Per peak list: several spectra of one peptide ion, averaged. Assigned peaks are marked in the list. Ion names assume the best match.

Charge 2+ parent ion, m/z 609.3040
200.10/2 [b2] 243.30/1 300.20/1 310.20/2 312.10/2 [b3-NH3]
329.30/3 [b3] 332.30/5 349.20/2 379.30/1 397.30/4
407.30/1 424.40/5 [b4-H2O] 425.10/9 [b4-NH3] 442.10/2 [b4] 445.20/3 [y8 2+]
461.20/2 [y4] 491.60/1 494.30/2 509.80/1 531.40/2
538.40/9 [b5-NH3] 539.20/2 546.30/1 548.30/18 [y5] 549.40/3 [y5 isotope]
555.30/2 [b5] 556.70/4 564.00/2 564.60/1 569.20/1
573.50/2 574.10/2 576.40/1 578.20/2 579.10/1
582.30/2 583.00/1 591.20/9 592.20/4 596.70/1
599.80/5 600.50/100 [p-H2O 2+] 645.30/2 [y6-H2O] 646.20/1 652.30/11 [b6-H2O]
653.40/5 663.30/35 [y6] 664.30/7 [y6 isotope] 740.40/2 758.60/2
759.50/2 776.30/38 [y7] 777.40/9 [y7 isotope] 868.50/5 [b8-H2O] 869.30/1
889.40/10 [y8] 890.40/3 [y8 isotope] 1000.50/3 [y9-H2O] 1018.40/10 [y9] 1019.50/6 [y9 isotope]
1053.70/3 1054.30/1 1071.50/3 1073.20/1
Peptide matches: {"QAEILDSEGQK": "very strong, 99%"}
Modifications: none; Chemical formula: C50H84N14O21; Explained intensity: 77%; Bonds covered: 6 of 10; Source protein: Uncharacterized protein C16G5.07c (SPBC16G5.07c, O60121); Protein positions: 238-248; Species: Schizosaccharomyces pombe

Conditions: This one is from Schizosaccharomyces pombe. Fragmentation mode: CID. Fragment tolerance: 0.5 m/z.